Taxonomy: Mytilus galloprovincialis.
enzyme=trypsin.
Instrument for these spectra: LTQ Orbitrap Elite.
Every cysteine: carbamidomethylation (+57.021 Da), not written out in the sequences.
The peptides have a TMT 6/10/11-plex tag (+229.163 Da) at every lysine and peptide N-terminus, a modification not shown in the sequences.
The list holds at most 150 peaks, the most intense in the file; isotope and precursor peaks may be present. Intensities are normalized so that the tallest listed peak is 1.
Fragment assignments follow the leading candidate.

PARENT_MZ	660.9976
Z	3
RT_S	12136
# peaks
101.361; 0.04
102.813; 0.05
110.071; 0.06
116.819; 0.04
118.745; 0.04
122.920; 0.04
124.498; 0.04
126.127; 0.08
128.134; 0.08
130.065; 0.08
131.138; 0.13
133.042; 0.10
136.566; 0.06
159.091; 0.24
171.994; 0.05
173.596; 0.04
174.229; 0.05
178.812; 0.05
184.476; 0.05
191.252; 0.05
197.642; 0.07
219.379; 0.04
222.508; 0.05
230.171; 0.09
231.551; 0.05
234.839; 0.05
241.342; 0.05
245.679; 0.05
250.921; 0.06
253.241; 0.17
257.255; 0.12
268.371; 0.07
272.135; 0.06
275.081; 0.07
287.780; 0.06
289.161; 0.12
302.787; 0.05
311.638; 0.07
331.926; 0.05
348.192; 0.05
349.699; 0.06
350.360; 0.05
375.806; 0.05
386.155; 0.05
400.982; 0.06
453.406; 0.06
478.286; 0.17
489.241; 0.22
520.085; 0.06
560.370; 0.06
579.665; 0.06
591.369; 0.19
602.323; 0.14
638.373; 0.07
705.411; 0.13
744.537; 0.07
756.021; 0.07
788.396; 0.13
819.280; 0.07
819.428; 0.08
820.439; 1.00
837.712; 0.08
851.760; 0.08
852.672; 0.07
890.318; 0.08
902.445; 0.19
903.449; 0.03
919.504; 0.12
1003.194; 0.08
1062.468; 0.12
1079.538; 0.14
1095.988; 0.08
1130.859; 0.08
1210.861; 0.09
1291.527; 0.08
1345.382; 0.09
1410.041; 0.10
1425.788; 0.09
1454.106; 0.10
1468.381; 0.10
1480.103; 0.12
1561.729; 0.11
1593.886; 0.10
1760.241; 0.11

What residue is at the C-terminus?
Arginine, written R.

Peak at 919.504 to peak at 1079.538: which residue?
The gap amounts to 160.034; the matching residue is cysteine (C) with carbamidomethylation at residue mass 160.031.

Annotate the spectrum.
126.127 reporter
128.134 reporter
131.138 reporter
133.042 imm C(cam)
159.091 imm W
230.171 whole tag
272.135 y2-NH3
289.161 y2
478.286 b2
489.241 y4
591.369 b3
602.323 y5
705.411 b4
788.396 y6
820.439 b5
902.445 y7
903.449 y7 isotope
919.504 b6
1062.468 y8
1079.538 b7

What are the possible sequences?
  FTINDVCNWLAENR	99%

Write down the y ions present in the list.
y2, y4, y5, y6, y7 and y8.

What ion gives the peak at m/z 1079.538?
The peak at m/z 1079.538 is the ion b7, which here means the first 7 residues (FTINDVC), charge 1+.

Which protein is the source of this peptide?
SAM domain-containing protein (MGAL_10B024937, A0A8B6DPV0), residues 14 to 27.

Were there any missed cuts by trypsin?
No site was missed.